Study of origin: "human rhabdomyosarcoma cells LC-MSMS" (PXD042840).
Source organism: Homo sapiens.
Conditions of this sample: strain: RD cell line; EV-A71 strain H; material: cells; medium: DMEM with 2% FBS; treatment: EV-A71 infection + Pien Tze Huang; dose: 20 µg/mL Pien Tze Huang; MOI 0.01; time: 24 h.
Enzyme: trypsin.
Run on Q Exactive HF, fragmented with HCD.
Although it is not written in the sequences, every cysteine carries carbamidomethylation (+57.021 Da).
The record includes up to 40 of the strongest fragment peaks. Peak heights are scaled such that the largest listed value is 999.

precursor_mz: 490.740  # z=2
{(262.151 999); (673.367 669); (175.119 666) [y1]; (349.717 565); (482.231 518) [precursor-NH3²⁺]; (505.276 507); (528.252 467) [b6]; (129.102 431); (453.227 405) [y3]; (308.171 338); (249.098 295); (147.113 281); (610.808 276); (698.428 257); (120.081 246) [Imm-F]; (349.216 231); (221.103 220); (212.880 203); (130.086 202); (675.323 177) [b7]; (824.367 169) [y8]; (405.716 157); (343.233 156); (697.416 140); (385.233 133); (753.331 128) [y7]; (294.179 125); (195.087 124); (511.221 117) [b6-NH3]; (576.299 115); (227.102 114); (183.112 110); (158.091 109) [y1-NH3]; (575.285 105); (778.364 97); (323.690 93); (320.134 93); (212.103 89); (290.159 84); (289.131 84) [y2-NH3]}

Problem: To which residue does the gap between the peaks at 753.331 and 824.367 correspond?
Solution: Peak-to-peak difference 71.036; matches alanine (A), residue mass 71.037.

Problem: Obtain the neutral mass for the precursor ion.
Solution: A neutral mass of 979.465 Da follows from (m/z − 1.00728) × 2.

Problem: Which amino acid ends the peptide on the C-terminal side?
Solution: Arginine, written R.

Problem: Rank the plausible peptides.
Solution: RAGAGDFMR (prob. 99%)

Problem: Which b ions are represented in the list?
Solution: b6 and b7.

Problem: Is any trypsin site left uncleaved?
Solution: Uncut after R1; total 1.

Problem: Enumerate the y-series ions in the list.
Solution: y1, y3, y7 and y8.